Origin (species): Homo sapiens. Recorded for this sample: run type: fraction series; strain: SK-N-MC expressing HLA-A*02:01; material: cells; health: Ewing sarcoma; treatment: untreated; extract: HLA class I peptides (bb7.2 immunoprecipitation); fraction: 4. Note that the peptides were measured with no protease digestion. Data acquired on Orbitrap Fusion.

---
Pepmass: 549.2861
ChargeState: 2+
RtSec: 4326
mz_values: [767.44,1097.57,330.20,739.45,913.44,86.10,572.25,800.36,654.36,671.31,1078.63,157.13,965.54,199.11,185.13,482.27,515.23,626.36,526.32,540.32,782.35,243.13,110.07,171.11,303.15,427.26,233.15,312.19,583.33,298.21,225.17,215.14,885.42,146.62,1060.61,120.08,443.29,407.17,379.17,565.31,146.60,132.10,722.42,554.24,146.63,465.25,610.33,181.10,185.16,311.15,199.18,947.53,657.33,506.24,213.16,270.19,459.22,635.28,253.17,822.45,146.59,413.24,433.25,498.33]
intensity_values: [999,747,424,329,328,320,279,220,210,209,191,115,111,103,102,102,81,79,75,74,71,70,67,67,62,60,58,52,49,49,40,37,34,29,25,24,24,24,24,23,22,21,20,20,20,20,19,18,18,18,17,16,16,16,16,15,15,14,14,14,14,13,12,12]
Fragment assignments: y2 +HF at 303.15, y4 +PD at 515.23, y5 +G at 572.25, y6 +V at 671.31, y7 +E at 800.36, y8 +I at 913.44, b2 +AL at 185.13, b3 +I at 298.21, b4 +E at 427.26, b5 +V at 526.32, y5-H2O at 554.24, y7-H2O at 782.35, a2 at 157.13, a5 at 498.33, parent at 1097.57, int GPDH at 407.17, imm(L/I) at 86.10, imm(H) at 110.07, imm(F) at 120.08
Matches:
1. ALIEVGPDHF 99%
Intensity explained: 45%
Backbone bonds with an ion: 6 of 9
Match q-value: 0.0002
Order not shown by the fragments: A1-L2, P7-D8, H9-F10
Another precursor seems to contribute: RLPDTALPTL (2+), giving y1 at 132.10, y2 at 233.15, b2 at 270.19, y3 at 330.20, y4 at 443.29, b4 at 482.27, b6 at 654.36, b7 at 767.44, b9 at 965.54